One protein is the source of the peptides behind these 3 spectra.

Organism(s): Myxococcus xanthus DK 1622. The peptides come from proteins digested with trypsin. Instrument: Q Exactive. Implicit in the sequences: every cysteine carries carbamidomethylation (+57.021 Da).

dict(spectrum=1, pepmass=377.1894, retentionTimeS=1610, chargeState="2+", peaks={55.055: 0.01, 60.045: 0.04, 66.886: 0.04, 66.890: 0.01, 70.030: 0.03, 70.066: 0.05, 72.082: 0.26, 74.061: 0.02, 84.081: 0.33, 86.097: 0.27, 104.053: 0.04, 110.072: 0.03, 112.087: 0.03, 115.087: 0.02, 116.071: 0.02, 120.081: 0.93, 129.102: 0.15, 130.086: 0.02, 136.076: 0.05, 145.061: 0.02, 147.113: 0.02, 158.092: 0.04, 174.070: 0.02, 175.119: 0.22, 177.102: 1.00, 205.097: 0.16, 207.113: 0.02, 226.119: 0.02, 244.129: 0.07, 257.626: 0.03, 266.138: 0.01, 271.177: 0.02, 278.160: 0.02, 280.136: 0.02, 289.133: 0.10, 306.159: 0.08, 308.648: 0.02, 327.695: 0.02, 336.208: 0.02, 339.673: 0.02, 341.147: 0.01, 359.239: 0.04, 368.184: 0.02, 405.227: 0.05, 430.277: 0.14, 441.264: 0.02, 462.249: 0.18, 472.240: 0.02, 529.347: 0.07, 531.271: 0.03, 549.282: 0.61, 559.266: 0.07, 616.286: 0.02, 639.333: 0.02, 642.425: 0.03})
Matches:
- GFSGVMR [99%]
Peak annotations: 60.05: imm(S), 72.08: imm(V), 104.05: imm(M), 112.09: imm(R-NH3), 120.08: imm(F), 145.06: SG internal, 158.09: y1-NH3, 175.12: y1, 177.10: a2, 205.10: b2, 226.12: SGV-H2O internal, 244.13: SGV internal, 266.14: y5-H2O++, 289.13: y2-NH3, 306.16: y2, 339.67: y6-H2O++, 368.18: parent-H2O++, 405.23: y3, 462.25: y4, 531.27: y5-H2O, 549.28: y5

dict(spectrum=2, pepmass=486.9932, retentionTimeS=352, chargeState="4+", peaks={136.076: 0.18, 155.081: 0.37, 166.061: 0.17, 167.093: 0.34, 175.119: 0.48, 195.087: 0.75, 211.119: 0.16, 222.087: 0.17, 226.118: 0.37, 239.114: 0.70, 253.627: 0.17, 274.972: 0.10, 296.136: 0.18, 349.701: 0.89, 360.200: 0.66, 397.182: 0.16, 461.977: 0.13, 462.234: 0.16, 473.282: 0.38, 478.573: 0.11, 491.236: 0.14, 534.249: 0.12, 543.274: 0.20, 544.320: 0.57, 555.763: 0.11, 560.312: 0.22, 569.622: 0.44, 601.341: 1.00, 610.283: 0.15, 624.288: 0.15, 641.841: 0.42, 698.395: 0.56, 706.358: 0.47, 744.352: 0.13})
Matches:
- THGTHEYQRHPGAIGQR [99%]
Peak annotations: 136.08: imm(Y), 155.08: PG internal, 167.09: HG-CO internal, 175.12: y1, 195.09: HG internal, 211.12: a2, 226.12: PGA internal, 239.11: b2, 296.14: b3, 349.70: y7++, 360.20: y3, 397.18: b4, 473.28: y4, 534.25: b5, 544.32: y5, 555.76: b9++, 560.31: y10++, 569.62: y15+++, 601.34: y6, 624.29: b10++, 641.84: y11++, 698.40: y7, 706.36: y12++

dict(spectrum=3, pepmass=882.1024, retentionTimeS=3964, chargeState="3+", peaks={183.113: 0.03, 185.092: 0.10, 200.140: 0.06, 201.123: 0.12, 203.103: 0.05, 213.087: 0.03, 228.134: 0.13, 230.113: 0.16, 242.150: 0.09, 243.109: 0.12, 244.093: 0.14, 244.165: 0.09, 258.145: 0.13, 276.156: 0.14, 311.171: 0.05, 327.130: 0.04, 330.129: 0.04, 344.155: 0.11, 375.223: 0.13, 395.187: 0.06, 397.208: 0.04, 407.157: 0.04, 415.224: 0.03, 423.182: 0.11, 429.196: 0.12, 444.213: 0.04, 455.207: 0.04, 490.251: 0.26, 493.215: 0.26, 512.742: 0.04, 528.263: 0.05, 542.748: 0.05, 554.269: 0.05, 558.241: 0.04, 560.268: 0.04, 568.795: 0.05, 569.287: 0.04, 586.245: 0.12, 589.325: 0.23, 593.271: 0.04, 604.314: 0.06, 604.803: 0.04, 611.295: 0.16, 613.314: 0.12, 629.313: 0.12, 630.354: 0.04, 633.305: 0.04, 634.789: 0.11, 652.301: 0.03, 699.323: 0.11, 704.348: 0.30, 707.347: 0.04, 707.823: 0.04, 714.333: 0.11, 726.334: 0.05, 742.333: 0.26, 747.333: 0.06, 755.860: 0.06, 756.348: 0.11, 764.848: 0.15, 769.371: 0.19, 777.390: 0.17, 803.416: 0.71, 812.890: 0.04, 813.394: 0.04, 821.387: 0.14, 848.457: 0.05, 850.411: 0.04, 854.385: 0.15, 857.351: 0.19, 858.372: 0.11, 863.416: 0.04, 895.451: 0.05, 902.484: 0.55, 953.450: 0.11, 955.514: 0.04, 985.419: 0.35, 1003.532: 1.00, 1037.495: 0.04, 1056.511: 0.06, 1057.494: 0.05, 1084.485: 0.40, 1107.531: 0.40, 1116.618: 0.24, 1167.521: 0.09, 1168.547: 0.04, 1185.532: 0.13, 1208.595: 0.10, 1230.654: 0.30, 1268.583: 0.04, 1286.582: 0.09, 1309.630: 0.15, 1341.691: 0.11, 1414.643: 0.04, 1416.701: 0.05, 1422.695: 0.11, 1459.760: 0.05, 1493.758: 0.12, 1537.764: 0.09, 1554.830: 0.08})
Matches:
- MPGHYGVDQVTTQNLTVVDVDVEK [99%]
Peak annotations: 183.11: VT-H2O internal, 185.09: TT-H2O internal, 200.14: QV-CO internal, 201.12: VT internal, 203.10: TT internal, 228.13: QV internal, 230.11: TQ internal, 243.11: QN internal, 244.09: DQ internal, 258.15: y2-H2O, 276.16: y2, 330.13: DVD internal, 344.16: TQN internal, 375.22: y3, 395.19: a4, 423.18: b4, 429.20: VDVD internal, 455.21: PGHY internal, 490.25: y4, 493.22: b9++, 542.75: b10++, 586.25: b5, 589.33: y5, 593.27: b11++, 611.30: PGHYGV internal, 634.79: b12-H2O++, 704.35: y6, 707.82: b13++, 742.33: b7, 764.85: b14++, 803.42: y7, 821.39: b15++, 857.35: b8, 902.48: y8, 985.42: b9, 1003.53: y9, 1084.49: b10, 1116.62: y10, 1167.52: b11-H2O, 1185.53: b11, 1208.60: y22++, 1230.65: y11, 1268.58: b12-H2O, 1286.58: b12, 1341.69: y12-NH3, 1414.64: b13, 1459.76: y13

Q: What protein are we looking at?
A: Large ribosomal subunit protein uL3 (rplC, Q1D706).

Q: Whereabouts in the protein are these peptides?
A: GFSGVMR (119-125), THGTHEYQRHPGAIGQR (136-152), MPGHYGVDQVTTQNLTVVDVDVEK (164-187).

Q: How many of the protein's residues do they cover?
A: They cover 21% of the protein, 48 of its 224 residues.